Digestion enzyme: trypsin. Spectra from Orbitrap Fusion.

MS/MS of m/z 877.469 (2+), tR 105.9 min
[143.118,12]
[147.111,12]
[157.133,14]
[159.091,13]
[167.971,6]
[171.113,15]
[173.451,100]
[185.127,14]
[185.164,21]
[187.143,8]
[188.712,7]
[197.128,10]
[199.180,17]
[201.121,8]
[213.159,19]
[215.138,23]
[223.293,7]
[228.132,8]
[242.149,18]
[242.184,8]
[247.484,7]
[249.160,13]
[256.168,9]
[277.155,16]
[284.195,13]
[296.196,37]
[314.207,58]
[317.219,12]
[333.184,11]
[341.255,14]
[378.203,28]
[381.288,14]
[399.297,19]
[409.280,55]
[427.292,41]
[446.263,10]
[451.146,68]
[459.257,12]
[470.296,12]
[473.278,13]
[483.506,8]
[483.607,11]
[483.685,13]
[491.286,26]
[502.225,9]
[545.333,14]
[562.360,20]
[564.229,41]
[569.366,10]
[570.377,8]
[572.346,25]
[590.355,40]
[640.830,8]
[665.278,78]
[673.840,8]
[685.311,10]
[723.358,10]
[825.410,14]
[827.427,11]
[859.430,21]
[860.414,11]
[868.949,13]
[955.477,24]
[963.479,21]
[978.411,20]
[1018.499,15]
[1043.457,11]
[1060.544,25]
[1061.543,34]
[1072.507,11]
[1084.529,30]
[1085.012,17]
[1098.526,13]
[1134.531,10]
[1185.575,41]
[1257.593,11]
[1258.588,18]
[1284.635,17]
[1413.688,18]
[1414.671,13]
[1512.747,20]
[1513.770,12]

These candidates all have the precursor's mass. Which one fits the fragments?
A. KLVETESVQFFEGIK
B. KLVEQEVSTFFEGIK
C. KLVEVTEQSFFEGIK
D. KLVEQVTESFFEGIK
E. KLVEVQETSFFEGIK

Option C, KLVEVTEQSFFEGIK. Count of matched b and y ions: 9 for A, 9 for B, 14 for C, 10 for D and 12 for E.

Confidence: high
Matched peaks: y10 1185.575; y9 1084.529; y8 955.477; y13 1512.747; y12 1413.688; y11 1284.635; b3 341.255; precursor-NH3²⁺ 868.949; b4 470.296; y1 147.111; y3 317.219; y7 827.427; y4 446.263; y6-NH3 723.358; b5 569.366; b2 242.184